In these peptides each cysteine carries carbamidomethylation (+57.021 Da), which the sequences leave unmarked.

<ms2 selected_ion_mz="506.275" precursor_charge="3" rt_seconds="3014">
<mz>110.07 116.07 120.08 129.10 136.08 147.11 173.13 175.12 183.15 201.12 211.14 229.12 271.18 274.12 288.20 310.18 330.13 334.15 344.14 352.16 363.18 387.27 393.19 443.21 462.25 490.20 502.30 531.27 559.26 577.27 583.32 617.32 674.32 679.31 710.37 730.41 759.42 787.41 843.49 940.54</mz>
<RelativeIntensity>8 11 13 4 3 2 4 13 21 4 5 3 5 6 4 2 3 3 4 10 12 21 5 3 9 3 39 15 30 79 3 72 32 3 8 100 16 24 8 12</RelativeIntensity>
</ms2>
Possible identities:
1) PQHVDPIIDDVIR, very strong
Modified residues: none; Calculated mass: 1515.8045 Da; Share of listed intensity explained: 86%; Backbone bonds with an ion: 10 of 12; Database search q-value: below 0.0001; Precursor neutral mass: 1515.803 Da; Cleavage: one end was not made by the enzyme; Residues whose order the peaks leave open: P1-H3
Peak annotations: 110.07 -> imm. H; 175.12 -> y1; 183.15 -> internal-PI-CO; 201.12 -> internal-ID-CO; 211.14 -> internal-PI; 229.12 -> internal-ID; 271.18 -> y2-NH3; 288.20 -> y2; 330.13 -> internal-DDV; 344.14 -> internal-IDD; 352.16 -> internal-HVD; 363.18 -> b3; 387.27 -> y3; 443.21 -> internal-IDDV; 462.25 -> b4; 502.30 -> y4; 559.26 -> b5-H2O; 577.27 -> b5; 617.32 -> y5; 674.32 -> b6; 730.41 -> y6; 759.42 -> a7; 787.41 -> b7; 843.49 -> y7; 940.54 -> y8

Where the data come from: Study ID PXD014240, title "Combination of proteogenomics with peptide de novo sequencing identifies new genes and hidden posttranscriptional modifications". organism=Sordaria macrospora. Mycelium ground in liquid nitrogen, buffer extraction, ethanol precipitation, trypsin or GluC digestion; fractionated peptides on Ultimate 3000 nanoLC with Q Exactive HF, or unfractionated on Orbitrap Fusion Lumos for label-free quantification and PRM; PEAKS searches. Recorded for this sample: strain: R19027 (wild type); genotype: wild type; genome: PRJNA391581; material: mycelium; time: 7 days; medium: BMM liquid medium; method: trypsin digestion, pH 8. Cleavage enzyme: trypsin.